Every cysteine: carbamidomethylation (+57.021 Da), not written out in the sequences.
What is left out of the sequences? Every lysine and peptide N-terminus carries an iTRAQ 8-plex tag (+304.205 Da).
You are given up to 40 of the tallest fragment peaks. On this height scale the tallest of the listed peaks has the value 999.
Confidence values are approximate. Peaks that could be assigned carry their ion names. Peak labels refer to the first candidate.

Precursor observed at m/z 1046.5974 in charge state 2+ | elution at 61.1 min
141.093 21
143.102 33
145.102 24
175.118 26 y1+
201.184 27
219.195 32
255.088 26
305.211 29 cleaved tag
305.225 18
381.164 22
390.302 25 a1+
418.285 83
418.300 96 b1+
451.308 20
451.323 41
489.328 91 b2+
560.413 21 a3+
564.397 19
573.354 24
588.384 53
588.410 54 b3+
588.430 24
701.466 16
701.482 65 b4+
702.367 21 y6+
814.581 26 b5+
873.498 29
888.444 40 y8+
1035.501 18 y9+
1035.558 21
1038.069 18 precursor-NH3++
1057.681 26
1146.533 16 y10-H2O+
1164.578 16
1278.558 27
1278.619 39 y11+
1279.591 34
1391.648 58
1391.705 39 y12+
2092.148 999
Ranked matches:
1) IAVILNEFGEEIGVER (confidence 0.99)
Mods: only the fixed ones | Molecular formula: C87[13C]7H154N23[15N]O29 | Calculated monoisotopic mass: 2091.1519 Da | Intensity explained: 27% | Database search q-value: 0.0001 | Precursor neutral mass: 2091.180 Da | Order not fixed by the main ion series: N6-E7, G9-E10, E11-E15

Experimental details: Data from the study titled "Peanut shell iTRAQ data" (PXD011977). The biological material was derived from Arachis hypogaea. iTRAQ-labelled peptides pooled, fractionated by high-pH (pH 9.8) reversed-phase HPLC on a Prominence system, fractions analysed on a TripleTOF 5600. Sample details: run type: fraction series; material: shell; extract: high-pH reversed-phase peptide fraction; itraq channels: mixed treatment conditions. The enzyme used for digestion was trypsin. Acquisition instrument: TripleTOF 5600.